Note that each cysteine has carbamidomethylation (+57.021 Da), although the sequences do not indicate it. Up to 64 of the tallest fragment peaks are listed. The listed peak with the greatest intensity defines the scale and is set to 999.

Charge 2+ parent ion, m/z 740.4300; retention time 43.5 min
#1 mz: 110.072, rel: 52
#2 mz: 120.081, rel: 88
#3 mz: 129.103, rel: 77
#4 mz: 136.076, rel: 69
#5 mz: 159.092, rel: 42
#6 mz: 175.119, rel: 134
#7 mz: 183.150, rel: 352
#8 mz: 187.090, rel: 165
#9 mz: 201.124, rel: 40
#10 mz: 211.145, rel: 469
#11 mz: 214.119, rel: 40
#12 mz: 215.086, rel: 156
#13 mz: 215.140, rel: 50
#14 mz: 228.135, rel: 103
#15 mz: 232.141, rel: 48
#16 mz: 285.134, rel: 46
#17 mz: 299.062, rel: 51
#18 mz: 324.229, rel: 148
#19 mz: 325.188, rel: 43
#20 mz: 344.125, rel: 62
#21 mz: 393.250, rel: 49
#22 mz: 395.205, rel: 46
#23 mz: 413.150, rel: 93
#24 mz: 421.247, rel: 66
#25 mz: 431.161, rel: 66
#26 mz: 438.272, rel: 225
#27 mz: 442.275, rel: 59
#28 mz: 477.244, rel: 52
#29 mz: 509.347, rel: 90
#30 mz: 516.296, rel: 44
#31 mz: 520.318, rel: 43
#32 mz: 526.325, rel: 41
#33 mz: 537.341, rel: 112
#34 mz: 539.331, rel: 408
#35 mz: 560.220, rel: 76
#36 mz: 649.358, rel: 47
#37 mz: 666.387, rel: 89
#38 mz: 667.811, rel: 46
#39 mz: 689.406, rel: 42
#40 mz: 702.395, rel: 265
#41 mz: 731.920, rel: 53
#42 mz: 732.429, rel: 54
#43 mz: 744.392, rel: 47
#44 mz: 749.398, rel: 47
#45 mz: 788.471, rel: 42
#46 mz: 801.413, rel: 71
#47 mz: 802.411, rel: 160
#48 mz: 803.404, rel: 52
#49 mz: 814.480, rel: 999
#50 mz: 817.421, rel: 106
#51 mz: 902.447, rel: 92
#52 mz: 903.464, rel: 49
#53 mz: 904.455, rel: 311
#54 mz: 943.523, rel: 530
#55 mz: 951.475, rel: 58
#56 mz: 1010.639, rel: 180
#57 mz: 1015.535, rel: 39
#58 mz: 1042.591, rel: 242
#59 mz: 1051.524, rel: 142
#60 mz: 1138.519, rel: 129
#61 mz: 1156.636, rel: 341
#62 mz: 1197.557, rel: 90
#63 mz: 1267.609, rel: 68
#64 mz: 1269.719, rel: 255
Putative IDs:
1. PLLNVEPSGATLIR 0.90
Formula: C66H114N18O20
Calculated monoisotopic mass: 1478.8457 Da
Error: -0.2 ppm
Explained intensity: 53%
Neutral mass: 1478.845 Da
Fragment ions:
y8 814.48
y9 943.52
b2 211.15
a2 183.15
y11 1156.64
y12 1269.72
y10 1042.59
b4 438.27
b3 324.23
y1 175.12
b5 537.34
internal-LN 228.14
a5 509.35
b6 666.39
b4-NH3 421.25
parent-NH3++ 731.92
internal-TL 215.14
b6-NH3 649.36
b5-NH3 520.32
internal-NV 214.12

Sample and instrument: The sample was obtained from Homo sapiens. Peptides were fragmented with HCD.